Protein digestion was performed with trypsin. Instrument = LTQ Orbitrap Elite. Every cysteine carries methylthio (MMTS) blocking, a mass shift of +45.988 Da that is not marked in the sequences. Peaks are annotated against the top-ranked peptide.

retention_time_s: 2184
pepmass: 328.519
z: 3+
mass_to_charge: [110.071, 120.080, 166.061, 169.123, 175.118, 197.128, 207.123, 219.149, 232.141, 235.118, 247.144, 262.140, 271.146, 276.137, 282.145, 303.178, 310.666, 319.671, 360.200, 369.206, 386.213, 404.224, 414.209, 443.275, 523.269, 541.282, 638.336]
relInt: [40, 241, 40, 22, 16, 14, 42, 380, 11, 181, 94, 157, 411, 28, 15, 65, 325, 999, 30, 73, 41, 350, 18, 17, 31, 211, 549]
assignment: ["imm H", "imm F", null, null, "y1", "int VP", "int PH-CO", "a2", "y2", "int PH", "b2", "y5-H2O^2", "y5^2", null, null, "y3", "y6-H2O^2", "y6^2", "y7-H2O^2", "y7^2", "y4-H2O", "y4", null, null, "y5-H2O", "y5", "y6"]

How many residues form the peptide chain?
Residues: 9.

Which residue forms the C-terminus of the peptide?
The residue is arginine (R).

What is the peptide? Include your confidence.
1. VFVPHTAGR (firm)

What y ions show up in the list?
y1, y2, y3, y4, y5, y6 and y7.

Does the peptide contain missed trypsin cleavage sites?
It has none.

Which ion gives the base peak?
The peak at m/z 319.671 is the ion y6^2, which here means the last 6 residues (PHTAGR), charge 2+.

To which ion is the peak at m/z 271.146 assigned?
That's y5^2 at m/z 271.146, in other words the last 5 residues (HTAGR), charge 2+.